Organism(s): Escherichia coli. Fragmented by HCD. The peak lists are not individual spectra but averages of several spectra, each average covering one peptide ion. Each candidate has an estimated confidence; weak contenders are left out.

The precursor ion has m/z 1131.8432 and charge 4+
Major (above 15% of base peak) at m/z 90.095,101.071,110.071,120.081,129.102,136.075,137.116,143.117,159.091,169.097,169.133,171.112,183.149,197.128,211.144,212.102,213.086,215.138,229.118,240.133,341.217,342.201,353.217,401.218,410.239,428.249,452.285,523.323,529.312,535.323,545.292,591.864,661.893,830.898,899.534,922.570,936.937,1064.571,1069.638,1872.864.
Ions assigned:
y5+ 545.292
y9+ 1064.571
y15++ 830.898
y17+ 1872.864
y17++ 936.937
b2+ 171.112
b4+ 341.217
b5+ 428.249
b10+ 922.570
b11+ 1069.638
b11++ 535.323
b12++ 591.864
y1-H2O+ 129.102
b5-H2O+ 410.239
b6-H2O+ 523.323
b14-H2O++ 661.893
a2+ 143.117
int. PV-CO 169.133
int. LP-CO 183.149
int. PV 197.128
int. LP 211.144
int. PD 213.086
int. EV 229.118
int. EVL 342.201
int. PVGF 401.218
imm H 110.071
imm F 120.081
imm Y 136.075
Proposed peptide: AVVASLKPVGFIASAIADGVTETEVLLPDGASEHDYSLRPSDVK
Chance of being right: 60%
Also possible: -